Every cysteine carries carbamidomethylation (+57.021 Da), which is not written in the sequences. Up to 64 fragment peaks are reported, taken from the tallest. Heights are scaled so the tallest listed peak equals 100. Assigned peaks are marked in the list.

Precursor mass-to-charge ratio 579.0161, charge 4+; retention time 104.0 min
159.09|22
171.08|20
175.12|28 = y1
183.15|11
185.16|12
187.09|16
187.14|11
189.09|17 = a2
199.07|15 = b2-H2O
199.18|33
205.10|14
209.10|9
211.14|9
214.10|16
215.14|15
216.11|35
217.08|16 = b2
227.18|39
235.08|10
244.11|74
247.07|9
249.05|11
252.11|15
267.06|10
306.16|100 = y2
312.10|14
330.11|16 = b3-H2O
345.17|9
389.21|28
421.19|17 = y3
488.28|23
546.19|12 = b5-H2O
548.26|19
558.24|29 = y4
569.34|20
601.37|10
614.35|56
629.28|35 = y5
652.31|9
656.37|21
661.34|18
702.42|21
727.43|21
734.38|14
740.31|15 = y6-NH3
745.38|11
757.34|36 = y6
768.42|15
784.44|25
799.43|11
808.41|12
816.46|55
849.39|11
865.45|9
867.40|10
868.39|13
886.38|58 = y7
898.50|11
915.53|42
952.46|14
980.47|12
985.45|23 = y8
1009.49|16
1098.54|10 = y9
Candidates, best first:
1) ESMDTINHASQLVEQAHDMR picked at isotope +1: very likely
Modifications: none
Molecular formula: C93H150N30O35S2
Calculated monoisotopic mass: 2311.0321 Da
Share of listed intensity explained: 31%
Neutral mass: 2312.035 Da (M+1 peak)
Order not shown by the fragments: E1-S2, M3-Q11

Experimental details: Sample from Homo sapiens. Sample conditions: material: colon mucosa biopsy; clinical group: rheumatoid arthritis, gastrointestinal healthy; method: label-free LC-MS/MS, Q Exactive Plus, positive DDA. The protein sample was treated with trypsin for digestion. Acquired with HCD fragmentation.